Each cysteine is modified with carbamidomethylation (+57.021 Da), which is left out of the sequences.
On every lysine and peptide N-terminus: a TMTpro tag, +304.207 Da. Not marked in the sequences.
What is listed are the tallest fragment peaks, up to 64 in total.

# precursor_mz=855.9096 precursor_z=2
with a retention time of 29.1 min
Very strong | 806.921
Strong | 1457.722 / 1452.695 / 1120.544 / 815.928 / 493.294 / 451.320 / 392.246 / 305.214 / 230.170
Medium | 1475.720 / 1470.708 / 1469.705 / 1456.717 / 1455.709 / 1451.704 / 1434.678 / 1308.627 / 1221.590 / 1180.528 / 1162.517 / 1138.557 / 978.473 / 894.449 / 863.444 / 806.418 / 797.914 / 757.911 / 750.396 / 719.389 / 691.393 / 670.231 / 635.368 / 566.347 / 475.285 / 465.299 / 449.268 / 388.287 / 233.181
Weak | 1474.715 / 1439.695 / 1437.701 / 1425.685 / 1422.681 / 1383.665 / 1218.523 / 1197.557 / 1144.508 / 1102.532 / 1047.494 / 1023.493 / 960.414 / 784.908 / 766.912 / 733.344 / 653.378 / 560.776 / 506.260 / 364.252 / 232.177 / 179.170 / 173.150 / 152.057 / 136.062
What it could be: {"STPESGDS[+79.9663]DK": 0.99}
Modified residues: phosphorylation on S8; Elemental formula: C55[13C]14H114N13[15N]4O30P; Monoisotopic mass: 1709.8006 Da; Precursor mass error: +2.4 ppm; Intensity explained: 57%; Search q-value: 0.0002; Protein: OTU domain-containing protein 7B (OTUD7B, Q6GQQ9); Neutral mass: 1709.805 Da; Residues whose order the peaks leave open: P3-E4
Fragment ions:
- 305.214: cleaved tag
- 364.252: a1
- 392.246: b1
- 451.320: y1
- 465.299: a2
- 475.285: b2-H2O
- 493.294: b2
- 560.776: y8-H3PO4++
- 566.347: y2
- 635.368: y3-H3PO4
- 691.393: a4
- 719.389: b4
- 733.344: y3
- 750.396: y4-H3PO4
- 806.418: b5
- 806.921: prec-H3PO4++
- 863.444: b6
- 894.449: y6-H3PO4
- 978.473: b7
- 1023.493: y7-H3PO4
- 1047.494: b8-H3PO4
- 1120.544: y8-H3PO4
- 1162.517: b9-H3PO4
- 1218.523: y8
- 1221.590: y9-H3PO4

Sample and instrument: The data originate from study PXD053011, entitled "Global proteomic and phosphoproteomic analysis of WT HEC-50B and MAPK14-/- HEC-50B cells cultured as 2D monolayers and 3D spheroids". The sample comes from Homo sapiens. Recorded for this sample: strain: HEC-50B; material: cells; time: 12 days culture; extract: phosphopeptides (Fe-NTA enrichment); mixed conditions: wild type and MAPK14 knockout, 2D monolayer and 3D spheroid; fraction: 4. The protease here was trypsin. Mass spectrometer: Orbitrap Exploris 480. Fragmentation method: HCD.